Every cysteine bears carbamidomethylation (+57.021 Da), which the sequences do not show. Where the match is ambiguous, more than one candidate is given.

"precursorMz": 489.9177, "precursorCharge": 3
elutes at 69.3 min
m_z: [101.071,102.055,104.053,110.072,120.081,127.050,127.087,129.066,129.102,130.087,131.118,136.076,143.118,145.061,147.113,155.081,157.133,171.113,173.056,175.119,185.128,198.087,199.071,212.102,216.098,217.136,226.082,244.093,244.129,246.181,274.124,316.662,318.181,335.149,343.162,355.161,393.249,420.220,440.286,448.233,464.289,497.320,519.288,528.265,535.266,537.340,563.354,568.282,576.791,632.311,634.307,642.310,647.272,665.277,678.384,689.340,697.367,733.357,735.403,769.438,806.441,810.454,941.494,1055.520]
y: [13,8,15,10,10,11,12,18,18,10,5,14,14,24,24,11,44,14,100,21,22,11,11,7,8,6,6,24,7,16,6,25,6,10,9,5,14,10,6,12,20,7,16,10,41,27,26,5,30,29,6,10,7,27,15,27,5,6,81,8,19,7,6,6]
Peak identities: 157.133 a2; 576.791 y11++; 185.128 b2; 175.119 y1; 519.288 y5; 104.053 M immonium; 528.265 y10++; 420.220 y4; 110.072 H immonium; 642.310 y12++; 769.438 y7; 1055.520 y10; 568.282 b11++
Proposed peptide: AIMPNGDHIVSASR
Match confidence: 99%
Modified residues: none
Monoisotopic mass: 1466.7300 Da
Precursor mass error: +0.9 ppm
Matched intensity: 20%
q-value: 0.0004
Protein match: Platelet-activating factor acetylhydrolase IB subunit beta (PAFAH1B1, P43034)
Species: Homo sapiens
Termini: one end was not made by the enzyme

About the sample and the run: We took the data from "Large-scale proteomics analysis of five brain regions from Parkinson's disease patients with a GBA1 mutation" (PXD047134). Organism: Homo sapiens. Recorded for this sample: material: brain tissue; clinical group: idiopathic Parkinson's disease. The sample was digested using trypsin. These are HCD spectra acquired on Q Exactive HF.